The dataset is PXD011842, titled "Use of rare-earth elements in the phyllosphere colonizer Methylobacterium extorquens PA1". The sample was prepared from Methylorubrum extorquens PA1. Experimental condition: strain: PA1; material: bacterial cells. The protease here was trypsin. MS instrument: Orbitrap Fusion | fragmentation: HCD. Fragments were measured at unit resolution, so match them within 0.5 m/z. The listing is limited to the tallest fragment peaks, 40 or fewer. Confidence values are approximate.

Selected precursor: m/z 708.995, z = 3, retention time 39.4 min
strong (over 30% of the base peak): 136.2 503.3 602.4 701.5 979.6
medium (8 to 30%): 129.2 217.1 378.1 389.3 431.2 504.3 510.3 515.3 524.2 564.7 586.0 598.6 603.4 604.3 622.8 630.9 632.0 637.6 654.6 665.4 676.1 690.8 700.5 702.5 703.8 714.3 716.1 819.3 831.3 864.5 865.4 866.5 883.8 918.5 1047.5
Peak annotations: 389.3 = y4; 503.3 = y5 +N; 602.4 = y6 +V; 701.5 = y7 +V; 864.5 = y8 +Y; 979.6 = y9 +D; 676.1 = y19+++; 831.3 = b8; 918.5 = b9 +S; 1047.5 = b10 +E; 524.2 = b10++; 129.2 = y1-H2O; 515.3 = b10-H2O++; 136.2 = immonium Y; 504.3 = y5 iso1; 603.4 = y6 iso1; 702.5 = y7 iso1; 865.4 = y8 iso1
Putative IDs: {"VSNKDGDDSEVDYVVNAGNK": 0.99}
Modifications: none
Calculated mass: 2123.9607 Da
Intensity explained: 63%
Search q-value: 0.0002
Precursor neutral mass: 2123.963 Da
Order taken from the database: S2-D8, A17-K20